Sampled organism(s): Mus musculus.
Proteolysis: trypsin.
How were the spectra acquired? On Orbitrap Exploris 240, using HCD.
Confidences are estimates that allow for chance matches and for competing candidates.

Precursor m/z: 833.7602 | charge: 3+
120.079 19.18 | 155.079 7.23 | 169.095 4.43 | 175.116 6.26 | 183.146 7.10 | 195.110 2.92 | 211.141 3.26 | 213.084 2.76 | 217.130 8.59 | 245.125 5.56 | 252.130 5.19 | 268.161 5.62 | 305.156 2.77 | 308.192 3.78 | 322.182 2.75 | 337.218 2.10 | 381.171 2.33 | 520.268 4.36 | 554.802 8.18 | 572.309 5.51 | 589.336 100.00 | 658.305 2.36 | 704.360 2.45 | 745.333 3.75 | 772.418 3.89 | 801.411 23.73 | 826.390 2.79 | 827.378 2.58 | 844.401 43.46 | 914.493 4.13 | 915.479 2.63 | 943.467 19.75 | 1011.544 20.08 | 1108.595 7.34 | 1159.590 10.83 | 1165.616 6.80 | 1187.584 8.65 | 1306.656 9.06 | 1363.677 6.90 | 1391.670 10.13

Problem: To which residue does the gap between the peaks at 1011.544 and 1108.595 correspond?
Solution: Here the gap is 97.051, a match for proline (P) with its residue mass of 97.053.

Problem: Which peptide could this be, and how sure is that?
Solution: VSVTARDDVPFFGPPLPDPAVFR 99%

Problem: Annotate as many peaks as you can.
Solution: imm(F) at 120.079 | int(GP) at 155.079 | b2-H2O at 169.095 | y1 at 175.116 | int(PL-CO) at 183.146 | int(PP) at 195.110 | int(PL) at 211.141 | int(PD) at 213.084 | int(PF-CO) at 217.130 | int(PF) at 245.125 | int(GPP) at 252.130 | b3-H2O at 268.161 | y2-NH3 at 305.156 | int(PPL) at 308.192 | y2 at 322.182 | int(PDPA) at 381.171 | int(PPLPD) at 520.268 | y10 2+ at 554.802 | y5-NH3 at 572.309 | y5 at 589.336 | y6 at 704.360 | y7 at 801.411 | b8-H2O at 826.390 | b8-NH3 at 827.378 | b8 at 844.401 | y8 at 914.493 | a9 at 915.479 | b9 at 943.467 | y9 at 1011.544 | y10 at 1108.595 | a11 at 1159.590 | y11 at 1165.616 | b11 at 1187.584 | a13 at 1363.677 | b13 at 1391.670

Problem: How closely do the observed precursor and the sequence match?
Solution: We calculate m/z 833.7725, so the error is -14.8 ppm.

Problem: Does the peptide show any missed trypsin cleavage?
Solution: 1: after R6.